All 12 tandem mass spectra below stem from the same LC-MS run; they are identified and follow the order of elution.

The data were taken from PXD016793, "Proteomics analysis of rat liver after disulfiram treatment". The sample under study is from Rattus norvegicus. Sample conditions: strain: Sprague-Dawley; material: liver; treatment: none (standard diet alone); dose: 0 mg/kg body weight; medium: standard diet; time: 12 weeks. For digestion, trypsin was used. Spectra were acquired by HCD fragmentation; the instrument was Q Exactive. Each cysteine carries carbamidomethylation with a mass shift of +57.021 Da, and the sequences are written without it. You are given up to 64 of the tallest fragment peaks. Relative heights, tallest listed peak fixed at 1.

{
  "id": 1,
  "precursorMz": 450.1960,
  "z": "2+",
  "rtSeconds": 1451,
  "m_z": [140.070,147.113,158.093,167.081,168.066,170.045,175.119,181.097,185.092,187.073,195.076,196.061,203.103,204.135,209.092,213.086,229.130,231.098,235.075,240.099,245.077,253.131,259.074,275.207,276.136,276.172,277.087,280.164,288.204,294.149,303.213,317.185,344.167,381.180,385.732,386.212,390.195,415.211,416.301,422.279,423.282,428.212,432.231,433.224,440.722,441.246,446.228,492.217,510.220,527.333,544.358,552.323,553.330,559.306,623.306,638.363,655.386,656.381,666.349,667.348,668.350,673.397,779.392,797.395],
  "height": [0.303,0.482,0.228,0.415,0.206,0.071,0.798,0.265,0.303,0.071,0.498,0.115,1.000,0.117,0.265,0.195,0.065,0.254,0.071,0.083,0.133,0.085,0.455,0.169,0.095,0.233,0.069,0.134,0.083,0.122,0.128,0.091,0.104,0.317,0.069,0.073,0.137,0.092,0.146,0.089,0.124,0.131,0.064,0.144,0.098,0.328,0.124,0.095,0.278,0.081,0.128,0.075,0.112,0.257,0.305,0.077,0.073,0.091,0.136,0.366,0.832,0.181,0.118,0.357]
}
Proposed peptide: EM[+15.9949]IESM[+15.9949]K, very strong, 99%
Marked peaks:
y1	147.113
b2-H2O	259.074
y3	381.180
y5	623.306
y4	510.220
y5-CH4SO	559.306
b2-CH4SO	213.086
y2	294.149
y2-H2O	276.136
y4-H2O	492.217
b2	277.087

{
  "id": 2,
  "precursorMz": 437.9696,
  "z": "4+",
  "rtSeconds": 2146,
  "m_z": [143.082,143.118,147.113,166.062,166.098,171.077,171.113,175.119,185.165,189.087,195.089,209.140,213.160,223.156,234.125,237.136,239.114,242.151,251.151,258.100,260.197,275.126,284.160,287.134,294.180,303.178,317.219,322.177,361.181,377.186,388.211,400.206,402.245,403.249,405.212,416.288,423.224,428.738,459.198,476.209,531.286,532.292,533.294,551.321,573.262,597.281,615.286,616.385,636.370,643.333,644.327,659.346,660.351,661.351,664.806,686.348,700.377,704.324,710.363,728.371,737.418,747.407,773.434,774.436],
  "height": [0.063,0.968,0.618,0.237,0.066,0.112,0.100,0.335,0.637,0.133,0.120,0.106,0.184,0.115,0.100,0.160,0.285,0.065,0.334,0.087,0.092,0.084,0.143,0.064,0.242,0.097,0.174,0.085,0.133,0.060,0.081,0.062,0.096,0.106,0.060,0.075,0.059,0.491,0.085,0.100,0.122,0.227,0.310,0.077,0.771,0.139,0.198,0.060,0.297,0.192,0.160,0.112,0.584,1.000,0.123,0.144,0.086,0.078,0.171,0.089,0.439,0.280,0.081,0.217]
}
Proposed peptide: GIIHHVCDEHKEFK, strong, 90%
Marked peaks:
a2	143.118
y1	147.113
y2	294.180
y10++	664.806
b4-H2O	403.249
b2	171.113
y4	551.321
b7-H2O++	400.206
y3-H2O	405.212
y3	423.224
Probable co-eluting peptide: HTGYVGLK [z=2] - b2 239.114, y2 260.197, y3 317.219, y4 416.288, b4 459.198, b6 615.286, y6 636.370, b7 728.371, y7 737.418

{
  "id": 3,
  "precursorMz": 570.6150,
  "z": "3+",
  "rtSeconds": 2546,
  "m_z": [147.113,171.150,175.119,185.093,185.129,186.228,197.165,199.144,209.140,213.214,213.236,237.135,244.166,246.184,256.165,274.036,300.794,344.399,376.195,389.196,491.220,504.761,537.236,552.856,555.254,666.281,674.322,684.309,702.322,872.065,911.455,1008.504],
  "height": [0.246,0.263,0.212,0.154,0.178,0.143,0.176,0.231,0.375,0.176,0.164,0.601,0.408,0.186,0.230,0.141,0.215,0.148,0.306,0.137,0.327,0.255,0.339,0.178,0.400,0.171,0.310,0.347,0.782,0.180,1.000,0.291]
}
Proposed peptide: HVSSGSFPPSTNEHVK, strong, 90%
Marked peaks:
y8	911.455
b7	702.322
b2	237.135
b6	555.254
a2	209.140
b7-H2O	684.309
y9	1008.504
y9++	504.761
y1	147.113
y2	246.184
int PSTNEH	666.281
int PS	185.093

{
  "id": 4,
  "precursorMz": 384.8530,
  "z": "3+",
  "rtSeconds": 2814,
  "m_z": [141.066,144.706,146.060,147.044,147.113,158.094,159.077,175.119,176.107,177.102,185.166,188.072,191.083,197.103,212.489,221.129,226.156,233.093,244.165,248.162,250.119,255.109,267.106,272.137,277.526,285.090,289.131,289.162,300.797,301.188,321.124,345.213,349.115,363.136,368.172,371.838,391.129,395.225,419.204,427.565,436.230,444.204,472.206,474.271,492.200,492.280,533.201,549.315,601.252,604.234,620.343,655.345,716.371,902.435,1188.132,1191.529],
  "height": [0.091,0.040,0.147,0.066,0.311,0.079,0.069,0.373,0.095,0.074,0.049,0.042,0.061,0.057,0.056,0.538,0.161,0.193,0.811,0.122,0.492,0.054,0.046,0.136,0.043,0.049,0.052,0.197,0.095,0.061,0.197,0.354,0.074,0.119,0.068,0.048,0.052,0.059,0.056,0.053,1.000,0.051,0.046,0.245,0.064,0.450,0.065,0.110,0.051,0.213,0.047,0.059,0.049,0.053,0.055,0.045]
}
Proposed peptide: CKEDAIFNR, very strong, 99%
Marked peaks:
y3	436.230
y1	175.119
b5	604.234
y2	289.162
y2-NH3	272.137
y4	549.315
y1-NH3	158.094
b4	533.201
y3-NH3	419.204
b2	289.131
y5	620.343
b4++	267.106

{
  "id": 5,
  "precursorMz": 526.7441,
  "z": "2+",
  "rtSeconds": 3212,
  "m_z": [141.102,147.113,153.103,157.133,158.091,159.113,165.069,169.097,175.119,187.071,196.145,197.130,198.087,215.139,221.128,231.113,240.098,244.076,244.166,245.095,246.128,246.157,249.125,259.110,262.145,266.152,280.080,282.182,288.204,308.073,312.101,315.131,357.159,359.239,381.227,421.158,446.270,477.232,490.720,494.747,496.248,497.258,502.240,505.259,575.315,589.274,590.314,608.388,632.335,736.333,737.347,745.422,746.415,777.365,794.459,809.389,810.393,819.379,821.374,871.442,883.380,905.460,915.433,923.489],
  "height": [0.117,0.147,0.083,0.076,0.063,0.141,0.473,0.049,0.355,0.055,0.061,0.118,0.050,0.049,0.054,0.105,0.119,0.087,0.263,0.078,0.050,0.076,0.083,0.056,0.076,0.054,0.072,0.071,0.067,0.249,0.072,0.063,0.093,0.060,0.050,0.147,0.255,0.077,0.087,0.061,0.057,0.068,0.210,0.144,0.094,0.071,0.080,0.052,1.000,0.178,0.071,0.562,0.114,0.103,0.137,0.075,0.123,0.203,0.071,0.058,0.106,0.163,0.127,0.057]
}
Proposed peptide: M[+15.9949]CLGESLAR, strong, 90%
Marked peaks:
y6	632.335
y7	745.422
y1	175.119
y4	446.270
b2	308.073
y8	905.460
b3	421.158
y5	575.315
b3-CH4SO	357.159
b2-CH4SO	244.076
y2	246.157
a2	280.080
y1-NH3	158.091
parent-CH4SO++	494.747
y3	359.239

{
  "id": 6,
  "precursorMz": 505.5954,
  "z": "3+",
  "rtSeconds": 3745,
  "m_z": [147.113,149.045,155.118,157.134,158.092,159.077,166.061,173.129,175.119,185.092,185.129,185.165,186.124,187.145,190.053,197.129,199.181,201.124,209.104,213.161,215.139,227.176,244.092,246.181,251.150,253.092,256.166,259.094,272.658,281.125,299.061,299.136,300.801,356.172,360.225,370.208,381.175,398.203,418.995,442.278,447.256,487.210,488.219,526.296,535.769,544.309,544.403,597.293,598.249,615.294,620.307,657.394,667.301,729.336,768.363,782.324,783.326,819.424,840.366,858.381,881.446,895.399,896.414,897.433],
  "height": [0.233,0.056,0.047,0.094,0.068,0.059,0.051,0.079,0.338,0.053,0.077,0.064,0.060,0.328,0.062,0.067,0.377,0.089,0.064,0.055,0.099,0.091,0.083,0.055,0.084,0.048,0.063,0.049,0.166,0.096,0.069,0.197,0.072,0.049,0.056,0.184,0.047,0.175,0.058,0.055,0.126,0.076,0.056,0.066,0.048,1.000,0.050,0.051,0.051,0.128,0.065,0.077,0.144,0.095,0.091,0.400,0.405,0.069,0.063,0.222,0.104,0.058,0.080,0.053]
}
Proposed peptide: NEKDLEEIPSNVK, very strong, 99%
Marked peaks:
y5	544.309
y1	147.113
b7	858.381
int PSN	299.136
int PSNV	398.203
y5++	272.658
y4	447.256
int PSN-H2O	281.125
b6	729.336
b2	244.092
y6	657.394
b4	487.210
y5-H2O	526.296
b7-H2O	840.366
y3	360.225
y2	246.181
b6-H2O++	356.172

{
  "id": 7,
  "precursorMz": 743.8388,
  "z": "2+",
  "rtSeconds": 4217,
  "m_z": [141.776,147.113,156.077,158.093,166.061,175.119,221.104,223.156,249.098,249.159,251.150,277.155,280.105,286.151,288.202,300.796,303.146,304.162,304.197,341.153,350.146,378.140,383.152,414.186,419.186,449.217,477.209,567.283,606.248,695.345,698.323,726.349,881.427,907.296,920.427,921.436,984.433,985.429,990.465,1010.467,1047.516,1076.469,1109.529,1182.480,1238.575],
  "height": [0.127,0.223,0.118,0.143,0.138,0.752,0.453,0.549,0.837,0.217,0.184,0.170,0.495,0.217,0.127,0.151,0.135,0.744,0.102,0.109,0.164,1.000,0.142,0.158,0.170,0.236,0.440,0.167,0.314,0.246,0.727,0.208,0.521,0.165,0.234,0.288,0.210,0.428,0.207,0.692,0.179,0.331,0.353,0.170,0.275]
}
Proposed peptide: [-17.0265]-QHEVEWQTYQR, very strong, 99%
Marked peaks:
b3	378.140
b2	249.098
y1	175.119
y7	1010.467
y6	881.427
a2	221.104
b4	477.209
y8	1109.529
b5	606.248
y9	1238.575
y5	695.345
y3-NH3	449.217
y2-NH3	286.151
y4	567.283
a3	350.146
y1-NH3	158.093

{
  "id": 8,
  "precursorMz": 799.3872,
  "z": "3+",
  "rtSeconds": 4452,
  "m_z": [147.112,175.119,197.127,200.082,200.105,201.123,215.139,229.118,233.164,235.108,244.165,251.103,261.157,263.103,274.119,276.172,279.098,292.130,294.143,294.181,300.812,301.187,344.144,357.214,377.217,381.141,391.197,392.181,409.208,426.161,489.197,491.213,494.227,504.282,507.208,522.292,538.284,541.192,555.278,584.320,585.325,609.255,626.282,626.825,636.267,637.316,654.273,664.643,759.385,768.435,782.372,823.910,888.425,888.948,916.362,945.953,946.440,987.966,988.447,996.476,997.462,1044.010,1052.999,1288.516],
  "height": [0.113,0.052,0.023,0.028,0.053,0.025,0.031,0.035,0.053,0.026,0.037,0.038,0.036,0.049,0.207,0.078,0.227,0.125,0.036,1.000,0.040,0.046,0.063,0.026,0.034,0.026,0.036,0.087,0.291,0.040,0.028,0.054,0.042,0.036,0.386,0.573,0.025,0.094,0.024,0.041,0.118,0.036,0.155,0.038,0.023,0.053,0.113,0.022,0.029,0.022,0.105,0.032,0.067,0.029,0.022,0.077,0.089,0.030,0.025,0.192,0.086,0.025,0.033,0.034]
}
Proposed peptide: GSFITDEEQHACPRPAPQLSR, strong, 90%
Marked peaks:
b3-H2O	274.119
y17++	996.476
b3	292.130
y16++	945.953
y15++	888.425
y1	175.119
y11++	626.825
y18++	1052.999
y14++	823.910
y17-NH3++	987.966
y13++	759.385
y18-H2O++	1044.010
y7	768.435

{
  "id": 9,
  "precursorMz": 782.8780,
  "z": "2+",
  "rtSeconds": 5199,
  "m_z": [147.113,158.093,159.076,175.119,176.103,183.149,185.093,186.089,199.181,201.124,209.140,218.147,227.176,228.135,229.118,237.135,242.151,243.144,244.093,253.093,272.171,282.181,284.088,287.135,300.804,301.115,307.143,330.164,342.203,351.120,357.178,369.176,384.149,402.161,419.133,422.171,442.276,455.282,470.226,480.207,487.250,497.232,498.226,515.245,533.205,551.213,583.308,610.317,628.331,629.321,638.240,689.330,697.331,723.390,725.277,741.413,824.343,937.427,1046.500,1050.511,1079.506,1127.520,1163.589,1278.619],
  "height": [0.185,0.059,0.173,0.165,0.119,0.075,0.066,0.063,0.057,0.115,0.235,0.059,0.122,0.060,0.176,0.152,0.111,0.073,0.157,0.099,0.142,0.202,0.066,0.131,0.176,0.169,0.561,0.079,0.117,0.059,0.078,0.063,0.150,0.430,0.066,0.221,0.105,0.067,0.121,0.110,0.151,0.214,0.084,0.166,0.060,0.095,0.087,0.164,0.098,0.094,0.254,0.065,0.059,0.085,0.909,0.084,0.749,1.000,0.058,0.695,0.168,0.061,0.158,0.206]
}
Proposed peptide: TGQDLLLVSSEDCK, very strong, 99%
Marked peaks:
y8	937.427
y6	725.277
y7	824.343
y9	1050.511
y2	307.143
b4	402.161
y5	638.240
y3	422.171
b5-H2O	497.232
y11	1278.619
y1	147.113
int DL	229.118
b2	159.076
int GQD	301.115
b5	515.245
b6-H2O	610.317
y10	1163.589
int QD	244.093
a5	487.250
b4-H2O	384.149
b3	287.135
int LL	227.176
int DLL	342.203
int DL-CO	201.124
b6	628.331
y4	551.213
b7	741.413
int QDL	357.178
int DLLL	455.282
int GQ	186.089
y4-H2O	533.205
int GQ-CO	158.093
int LL-CO	199.181

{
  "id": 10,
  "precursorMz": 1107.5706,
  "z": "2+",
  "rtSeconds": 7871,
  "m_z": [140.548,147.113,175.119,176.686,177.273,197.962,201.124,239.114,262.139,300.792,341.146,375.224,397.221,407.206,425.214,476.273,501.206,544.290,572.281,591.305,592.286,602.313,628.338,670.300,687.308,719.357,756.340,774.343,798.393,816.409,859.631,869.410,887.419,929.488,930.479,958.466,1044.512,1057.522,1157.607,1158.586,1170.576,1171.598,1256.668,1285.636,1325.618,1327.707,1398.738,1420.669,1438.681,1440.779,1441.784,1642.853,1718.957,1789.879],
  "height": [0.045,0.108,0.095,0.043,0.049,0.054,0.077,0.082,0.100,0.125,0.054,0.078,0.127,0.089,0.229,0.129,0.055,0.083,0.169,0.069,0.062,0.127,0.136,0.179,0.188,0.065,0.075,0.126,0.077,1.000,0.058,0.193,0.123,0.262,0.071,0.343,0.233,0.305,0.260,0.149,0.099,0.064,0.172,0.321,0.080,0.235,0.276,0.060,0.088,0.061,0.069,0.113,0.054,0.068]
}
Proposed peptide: SVTHFDSLAVIDIPGADTLDK, very strong, 99%
Marked peaks:
y8	816.409
b9	958.466
b12	1285.636
b10	1057.522
b13	1398.738
y9	929.488
y11	1157.607
y13	1327.707
y10	1044.512
b4	425.214
b8-H2O	869.410
b6	687.308
y12	1256.668
b5	572.281
y4	476.273
a4	397.221
b7	774.343
b8	887.419
y16	1642.853
y1	147.113
y2	262.139
b4-H2O	407.206
a5	544.290
int TH	239.114
y3	375.224
int VT	201.124
y8-H2O	798.393
b7-H2O	756.340
y5	591.305
y14 isotope	1441.784
y7	719.357
y14	1440.779
int THFD	501.206
int PGAD	341.146

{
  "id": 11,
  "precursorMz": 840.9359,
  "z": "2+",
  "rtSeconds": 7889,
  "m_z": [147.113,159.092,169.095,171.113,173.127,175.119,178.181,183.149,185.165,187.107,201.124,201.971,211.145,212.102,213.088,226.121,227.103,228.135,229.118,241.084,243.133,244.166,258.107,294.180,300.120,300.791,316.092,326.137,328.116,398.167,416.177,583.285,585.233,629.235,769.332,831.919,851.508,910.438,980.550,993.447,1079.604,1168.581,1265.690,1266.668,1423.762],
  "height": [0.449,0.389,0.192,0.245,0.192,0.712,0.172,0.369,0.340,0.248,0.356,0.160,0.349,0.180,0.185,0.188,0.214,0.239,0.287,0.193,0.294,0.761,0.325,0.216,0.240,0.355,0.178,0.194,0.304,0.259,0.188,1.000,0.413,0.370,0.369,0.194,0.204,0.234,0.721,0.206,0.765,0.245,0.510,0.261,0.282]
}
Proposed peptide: QESAWVEELLALHR, strong, 90%
Marked peaks:
y9	1079.604
y8	980.550
y1	175.119
y10	1265.690
b5-NH3	585.233
imm. W	159.092
b2	258.107
b3-NH3	328.116
y12	1423.762
b4-H2O	398.167
y7	851.508
parent-H2O++	831.919
b2-NH3	241.084
b4	416.177

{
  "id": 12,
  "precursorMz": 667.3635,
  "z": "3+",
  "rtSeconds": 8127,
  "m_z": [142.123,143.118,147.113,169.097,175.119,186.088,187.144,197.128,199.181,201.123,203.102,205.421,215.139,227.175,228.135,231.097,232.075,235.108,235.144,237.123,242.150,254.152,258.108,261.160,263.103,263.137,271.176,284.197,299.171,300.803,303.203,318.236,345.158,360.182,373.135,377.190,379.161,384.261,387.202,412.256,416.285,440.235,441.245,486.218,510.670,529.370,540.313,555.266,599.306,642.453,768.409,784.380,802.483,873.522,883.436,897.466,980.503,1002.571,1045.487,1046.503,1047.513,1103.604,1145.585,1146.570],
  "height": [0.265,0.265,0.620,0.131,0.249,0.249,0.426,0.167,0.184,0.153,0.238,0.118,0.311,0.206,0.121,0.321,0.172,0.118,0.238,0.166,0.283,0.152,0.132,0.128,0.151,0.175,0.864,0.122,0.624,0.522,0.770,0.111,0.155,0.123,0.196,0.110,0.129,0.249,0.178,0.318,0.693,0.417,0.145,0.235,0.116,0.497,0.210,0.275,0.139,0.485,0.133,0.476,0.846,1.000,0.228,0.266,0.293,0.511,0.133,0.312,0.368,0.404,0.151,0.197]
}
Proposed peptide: AGGILQEDITEACLILGVK, very strong, 99%
Marked peaks:
y8	873.522
a4	271.176
y7	802.483
y3	303.203
y4	416.285
b4	299.171
y1	147.113
y9	1002.571
y5	529.370
y6	642.453
b8	784.380
int IT-CO	187.144
y10	1103.604
int TE	231.097
b5	412.256
int IT	215.139
b10-H2O	980.503
int LQ	242.150
b9	897.466
b3	186.088
a5	384.261
int TE-CO	203.102
int LQED	486.218
b6	540.313
int IL	227.175
int QED	373.135
int IL-CO	199.181
int AC	232.075
int IT-H2O	197.128
int ACL	345.158
int QE	258.108
int GIL	284.197
int GGI	228.135